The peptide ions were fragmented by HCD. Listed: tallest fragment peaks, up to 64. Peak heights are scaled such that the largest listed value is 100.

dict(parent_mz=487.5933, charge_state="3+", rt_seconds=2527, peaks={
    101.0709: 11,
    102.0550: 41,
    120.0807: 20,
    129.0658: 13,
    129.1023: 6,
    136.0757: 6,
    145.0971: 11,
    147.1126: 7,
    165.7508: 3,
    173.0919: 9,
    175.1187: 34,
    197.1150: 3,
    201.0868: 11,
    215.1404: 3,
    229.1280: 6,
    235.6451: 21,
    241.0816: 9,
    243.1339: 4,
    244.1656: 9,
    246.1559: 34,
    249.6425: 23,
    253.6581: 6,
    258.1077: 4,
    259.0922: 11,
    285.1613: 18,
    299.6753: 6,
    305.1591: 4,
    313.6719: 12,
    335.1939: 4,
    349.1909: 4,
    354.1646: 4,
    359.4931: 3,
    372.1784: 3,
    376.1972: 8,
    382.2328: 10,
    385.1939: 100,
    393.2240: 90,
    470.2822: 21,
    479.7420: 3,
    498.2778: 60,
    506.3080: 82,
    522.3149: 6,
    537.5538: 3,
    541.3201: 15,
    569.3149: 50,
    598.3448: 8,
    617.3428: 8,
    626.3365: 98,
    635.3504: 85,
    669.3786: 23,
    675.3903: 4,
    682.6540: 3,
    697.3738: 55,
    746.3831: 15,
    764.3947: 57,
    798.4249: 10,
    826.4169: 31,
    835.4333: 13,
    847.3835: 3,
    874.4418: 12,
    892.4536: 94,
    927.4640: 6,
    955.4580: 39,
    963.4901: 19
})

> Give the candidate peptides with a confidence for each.
RNNLAGAEELFAR
Match confidence: near certain, 99%
Alternatives: none in contention

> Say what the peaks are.
385.1939 b3; 626.3365 b6; 892.4536 y8; 393.2240 y3; 635.3504 y5; 506.3080 y4; 498.2778 b4; 764.3947 y6; 697.3738 b7; 569.3149 b5; 102.0550 immonium E; 955.4580 b9; 246.1559 y2; 175.1187 y1; 826.4169 b8; 249.6425 b4 2+; 669.3786 a7; 470.2822 a4; 120.0807 immonium F; 963.4901 y9; 285.1613 b5 2+; 541.3201 a5; 746.3831 y6-H2O; 835.4333 y7; 129.0658 int. AG; 313.6719 b6 2+; 874.4418 y8-H2O; 101.0709 int. AG-CO; 201.0868 int. AE; 259.0922 int. EE; 798.4249 a8; 173.0919 int. AE-CO; 241.0816 int. EE-H2O; 376.1972 y3-NH3; 617.3428 y5-H2O; 598.3448 a6; 927.4640 a9; 229.1280 y2-NH3; 253.6581 y4 2+; 354.1646 int. EEL-H2O; 349.1909 b7 2+; 258.1077 int. GAE; 243.1339 int. EL; 305.1591 b6-NH3 2+; 372.1784 int. EEL; 197.1150 y3 2+; 215.1404 int. EL-CO

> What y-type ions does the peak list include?
y1, y2, y3, y4, y5, y6, y7, y8 and y9.

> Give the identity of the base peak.
m/z 385.1939 is assigned as b3, that is, the first 3 residues (RNN), charge 1+.